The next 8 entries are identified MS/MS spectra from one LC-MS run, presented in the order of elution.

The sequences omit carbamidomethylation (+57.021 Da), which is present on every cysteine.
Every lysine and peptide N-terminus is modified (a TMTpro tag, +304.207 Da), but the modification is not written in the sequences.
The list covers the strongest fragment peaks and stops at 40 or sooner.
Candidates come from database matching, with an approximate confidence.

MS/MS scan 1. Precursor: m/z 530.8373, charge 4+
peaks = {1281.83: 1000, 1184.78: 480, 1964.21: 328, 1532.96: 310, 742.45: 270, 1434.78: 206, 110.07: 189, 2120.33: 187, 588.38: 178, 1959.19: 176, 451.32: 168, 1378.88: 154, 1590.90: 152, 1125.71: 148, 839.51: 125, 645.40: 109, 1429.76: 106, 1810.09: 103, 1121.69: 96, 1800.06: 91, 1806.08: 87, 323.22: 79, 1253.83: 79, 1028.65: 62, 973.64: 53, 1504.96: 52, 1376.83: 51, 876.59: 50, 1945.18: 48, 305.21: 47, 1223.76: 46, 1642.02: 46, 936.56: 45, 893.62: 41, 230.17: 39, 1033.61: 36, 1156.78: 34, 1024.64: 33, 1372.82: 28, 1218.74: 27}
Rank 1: KRPPPPPPGHK (confidence 0.99)
PTMs: only the fixed ones
Chemical formula: C80[13C]21H165N21[15N]6O21
Neutral mass: 2119.320 Da
Annotation:
mz,ion
451.32,y1
588.38,y2
645.40,y3
742.45,y4
839.51,y5
936.56,y6
1033.61,y7
893.62,b2
1184.78,b5
1281.83,b6
1378.88,b7
1532.96,b9
876.59,b2-NH3
973.64,b3-NH3
1156.78,a5
1253.83,a6
1504.96,a9
2120.33,parent
110.07,immonium H
305.21,cleaved tag

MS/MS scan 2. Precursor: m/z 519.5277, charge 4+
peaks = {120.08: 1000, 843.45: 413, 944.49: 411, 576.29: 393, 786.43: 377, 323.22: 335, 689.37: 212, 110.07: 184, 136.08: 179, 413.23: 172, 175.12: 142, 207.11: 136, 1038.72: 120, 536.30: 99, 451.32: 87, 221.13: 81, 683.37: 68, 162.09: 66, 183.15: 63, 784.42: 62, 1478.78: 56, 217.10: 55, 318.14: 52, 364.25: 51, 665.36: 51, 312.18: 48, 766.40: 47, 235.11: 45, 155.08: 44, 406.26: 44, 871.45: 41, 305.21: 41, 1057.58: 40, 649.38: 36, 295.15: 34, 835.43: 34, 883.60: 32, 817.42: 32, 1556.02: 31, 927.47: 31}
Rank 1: FSTFSGSITGPLYTHR (confidence 0.99)
PTMs: only the fixed ones
Chemical formula: C89[13C]7H144N22[15N]2O27
Source protein: Neurofilament medium polypeptide (Nefm, P12839)
Neutral mass: 2074.082 Da
Annotation:
mz,ion
175.12,y1
312.18,y2
413.23,y3
576.29,y4
689.37,y5
786.43,y6
843.45,y7
944.49,y8
1057.58,y9
295.15,y2-NH3
927.47,y8-NH3
155.08,GP internal
207.11,FS-CO internal
217.10,FS-H2O internal
235.11,FS internal
110.07,immonium H
120.08,immonium F
136.08,immonium Y
305.21,cleaved tag

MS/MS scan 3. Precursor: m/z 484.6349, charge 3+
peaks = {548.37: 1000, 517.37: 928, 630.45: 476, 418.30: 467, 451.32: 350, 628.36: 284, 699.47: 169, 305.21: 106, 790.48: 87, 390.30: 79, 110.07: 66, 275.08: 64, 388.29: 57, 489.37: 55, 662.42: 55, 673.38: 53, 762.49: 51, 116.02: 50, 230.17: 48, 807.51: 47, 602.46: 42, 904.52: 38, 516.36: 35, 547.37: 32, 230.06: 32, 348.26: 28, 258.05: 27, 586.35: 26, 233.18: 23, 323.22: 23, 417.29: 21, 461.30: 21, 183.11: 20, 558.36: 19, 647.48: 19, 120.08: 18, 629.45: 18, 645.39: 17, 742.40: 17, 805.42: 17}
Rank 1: LVLCNPK (confidence 0.99)
PTMs: only the fixed ones
Chemical formula: C53[13C]14H116N12[15N]4O16S
Source protein: TNF receptor-associated factor (Traf3, A0A0G2K7X2)
Neutral mass: 1450.883 Da
Annotation:
mz,ion
451.32,y1
548.37,y2
662.42,y3
418.30,b1
517.37,b2
630.45,b3
790.48,b4
904.52,b5
645.39,y3-NH3
805.42,y4-NH3
390.30,a1
489.37,a2
602.46,a3
762.49,a4
275.08,CN internal
305.21,cleaved tag

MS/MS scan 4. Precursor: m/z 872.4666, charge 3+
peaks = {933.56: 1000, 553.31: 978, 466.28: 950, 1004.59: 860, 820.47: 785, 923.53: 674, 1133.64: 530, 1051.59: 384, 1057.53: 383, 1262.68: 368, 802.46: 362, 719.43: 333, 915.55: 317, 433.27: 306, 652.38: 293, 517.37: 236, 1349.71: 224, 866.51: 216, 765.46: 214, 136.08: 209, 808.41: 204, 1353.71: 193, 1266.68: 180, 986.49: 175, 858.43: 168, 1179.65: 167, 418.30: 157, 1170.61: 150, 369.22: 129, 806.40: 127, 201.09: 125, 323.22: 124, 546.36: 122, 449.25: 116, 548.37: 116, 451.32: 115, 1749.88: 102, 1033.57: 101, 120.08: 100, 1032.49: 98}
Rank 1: LVSDTLAEESSQQGTLVSPPPR (confidence 0.99)
PTMs: only the fixed ones
Chemical formula: C106[13C]7H188N28[15N]2O40
Neutral mass: 2614.378 Da
Annotation:
mz,ion
369.22,y3
466.28,y4
553.31,y5
652.38,y6
765.46,y7
866.51,y8
923.53,y9
1051.59,y10
1179.65,y11
1266.68,y12
1353.71,y13
806.40,y15++
418.30,b1
517.37,b2
719.43,b4
820.47,b5
933.56,b6
1004.59,b7
1133.64,b8
1262.68,b9
1349.71,b10
1749.88,b14
449.25,y4-NH3
1033.57,y10-H2O
802.46,b5-H2O
915.55,b6-H2O
201.09,AE internal

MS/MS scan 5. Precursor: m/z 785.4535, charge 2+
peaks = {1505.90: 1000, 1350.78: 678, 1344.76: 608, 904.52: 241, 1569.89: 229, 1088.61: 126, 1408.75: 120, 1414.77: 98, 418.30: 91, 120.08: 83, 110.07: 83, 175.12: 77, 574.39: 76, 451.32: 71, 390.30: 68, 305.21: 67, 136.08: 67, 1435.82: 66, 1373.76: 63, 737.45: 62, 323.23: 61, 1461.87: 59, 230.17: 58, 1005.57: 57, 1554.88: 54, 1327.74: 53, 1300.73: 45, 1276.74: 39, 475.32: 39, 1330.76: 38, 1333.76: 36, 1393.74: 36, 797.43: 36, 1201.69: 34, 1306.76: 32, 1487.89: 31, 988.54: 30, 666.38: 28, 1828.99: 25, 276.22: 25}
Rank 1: LM[Oxidation]TPTLSFLAR (confidence 0.90)
PTMs: oxidation on M2
Chemical formula: C65[13C]7H121N15[15N]2O19S
Source protein: MAP7 domain-containing protein 1 (Map7d1, A0A8I5ZM56)
Neutral mass: 1568.892 Da
Annotation:
mz,ion
175.12,y1
904.52,y8
1005.57,y9
418.30,b1
666.38,b3
988.54,y9-NH3
1088.61,y10-CH4SO
390.30,a1
1569.89,parent
120.08,immonium F
305.21,cleaved tag

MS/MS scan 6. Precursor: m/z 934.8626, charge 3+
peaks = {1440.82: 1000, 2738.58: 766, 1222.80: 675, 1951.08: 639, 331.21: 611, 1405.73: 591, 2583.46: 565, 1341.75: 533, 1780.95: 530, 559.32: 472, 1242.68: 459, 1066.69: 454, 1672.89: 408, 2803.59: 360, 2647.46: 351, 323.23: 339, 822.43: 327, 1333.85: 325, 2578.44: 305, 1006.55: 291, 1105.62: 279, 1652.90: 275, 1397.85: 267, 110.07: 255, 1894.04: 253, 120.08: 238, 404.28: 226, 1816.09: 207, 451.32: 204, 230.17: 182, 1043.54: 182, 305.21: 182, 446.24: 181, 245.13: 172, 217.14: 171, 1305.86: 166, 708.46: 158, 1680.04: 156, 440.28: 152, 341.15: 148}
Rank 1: VFM[Oxidation]KPGLPTTFATLDIDGVR (confidence 0.90)
PTMs: oxidation on M3
Chemical formula: C116[13C]14H210N26[15N]4O35S
Source protein: Gephyrin (Gphn, Q03555)
Neutral mass: 2801.566 Da
Annotation:
mz,ion
331.21,y3
446.24,y4
559.32,y5
1405.73,y13
1672.89,y16
404.28,b1
1397.85,b7
1066.69,b4-CH4SO
1333.85,b7-CH4SO
120.08,immonium F
305.21,cleaved tag

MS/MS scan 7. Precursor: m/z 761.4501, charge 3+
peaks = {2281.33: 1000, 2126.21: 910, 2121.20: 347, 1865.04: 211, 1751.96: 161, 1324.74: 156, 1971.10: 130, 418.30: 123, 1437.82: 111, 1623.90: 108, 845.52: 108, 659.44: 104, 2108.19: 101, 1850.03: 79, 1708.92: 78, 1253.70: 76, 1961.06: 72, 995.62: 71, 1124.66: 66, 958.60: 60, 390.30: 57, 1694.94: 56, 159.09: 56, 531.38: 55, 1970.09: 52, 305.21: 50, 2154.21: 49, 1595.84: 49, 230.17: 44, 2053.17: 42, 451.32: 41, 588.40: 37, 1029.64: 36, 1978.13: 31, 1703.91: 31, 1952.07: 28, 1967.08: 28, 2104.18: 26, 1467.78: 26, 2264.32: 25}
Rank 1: ILGAWLAEETSSLRK (confidence 0.99)
PTMs: only the fixed ones
Chemical formula: C91[13C]14H174N22[15N]4O29
Source protein: Neurochondrin (Ncdn, O35095)
Neutral mass: 2281.328 Da
Annotation:
mz,ion
451.32,y1
995.62,y6
1124.66,y7
1253.70,y8
1324.74,y9
1437.82,y10
1623.90,y11
1694.94,y12
1751.96,y13
1865.04,y14
418.30,b1
531.38,b2
588.40,b3
659.44,b4
845.52,b5
958.60,b6
1029.64,b7
390.30,a1
159.09,immonium W
305.21,cleaved tag

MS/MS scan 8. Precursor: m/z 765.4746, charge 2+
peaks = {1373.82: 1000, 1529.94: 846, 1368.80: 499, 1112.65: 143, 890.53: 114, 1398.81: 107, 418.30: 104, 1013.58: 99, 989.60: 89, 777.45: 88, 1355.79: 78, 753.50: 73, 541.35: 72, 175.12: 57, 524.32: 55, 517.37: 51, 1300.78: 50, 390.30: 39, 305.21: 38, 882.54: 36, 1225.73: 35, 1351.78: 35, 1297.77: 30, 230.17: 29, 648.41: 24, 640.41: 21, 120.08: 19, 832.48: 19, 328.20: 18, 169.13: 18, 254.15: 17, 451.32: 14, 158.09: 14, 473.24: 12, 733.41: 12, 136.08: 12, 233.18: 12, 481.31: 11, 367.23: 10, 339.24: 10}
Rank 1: LVMELVPVGLR (confidence 0.99)
PTMs: only the fixed ones
Chemical formula: C64[13C]7H125N15[15N]2O17S
Neutral mass: 1528.935 Da
Annotation:
mz,ion
175.12,y1
541.35,y5
640.41,y6
753.50,y7
882.54,y8
1013.58,y9
1112.65,y10
418.30,b1
517.37,b2
648.41,b3
777.45,b4
890.53,b5
989.60,b6
158.09,y1-NH3
328.20,y3-NH3
524.32,y5-NH3
390.30,a1
1529.94,parent
254.15,PVG internal
367.23,PVGL internal
473.24,VMEL internal
305.21,cleaved tag

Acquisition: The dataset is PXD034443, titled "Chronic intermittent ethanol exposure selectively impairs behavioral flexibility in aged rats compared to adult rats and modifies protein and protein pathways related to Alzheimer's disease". The sample material stems from Rattus norvegicus. Recorded for this sample: material: hippocampus; time: young adult (8 weeks old at start); tmt mix: ethanol gavage and water gavage rats; fraction: 19. The digesting enzyme was trypsin. The measurements were made on Q Exactive HF.